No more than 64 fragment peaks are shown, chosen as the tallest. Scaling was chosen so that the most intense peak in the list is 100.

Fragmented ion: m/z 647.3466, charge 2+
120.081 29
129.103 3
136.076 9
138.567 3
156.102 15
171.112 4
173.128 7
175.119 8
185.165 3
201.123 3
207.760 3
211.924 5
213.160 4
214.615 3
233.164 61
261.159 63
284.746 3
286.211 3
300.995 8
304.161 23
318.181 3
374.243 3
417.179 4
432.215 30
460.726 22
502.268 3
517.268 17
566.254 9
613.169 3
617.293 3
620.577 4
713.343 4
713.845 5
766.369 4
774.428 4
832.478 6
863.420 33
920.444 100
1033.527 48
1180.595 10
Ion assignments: y7 = 920.44; b2 = 261.16; a2 = 233.16; y8 = 1033.53; y6 = 863.42; y6++ = 432.22; imm F = 120.08; y2 = 304.16; y7++ = 460.73; y8++ = 517.27; y9 = 1180.60; y4 = 566.25; y1 = 175.12; int LG = 171.11; y5 = 766.37; b3 = 374.24; int FLG = 318.18; int GPK(lac)F = 502.27
Proposed sequence: IFLGPK(lac)FDER (confidence 90%)
Theoretical neutral mass: 1292.6765 Da | Mass error: +1.7 ppm | Bond coverage: 8 of 9 | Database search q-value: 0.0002 | Observed mass: 1292.679 Da | Order not fixed by the main ion series: F7-D8

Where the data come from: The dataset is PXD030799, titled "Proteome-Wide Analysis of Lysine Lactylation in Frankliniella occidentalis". The sample analysed here came from Frankliniella sp. BIOUG14947-G11. Conditions of this sample: material: whole insect; extract: anti-lactyllysine immunoaffinity enrichment. The enzyme used for digestion was trypsin. Instrument used: Q Exactive HF. Fragmentation used: HCD.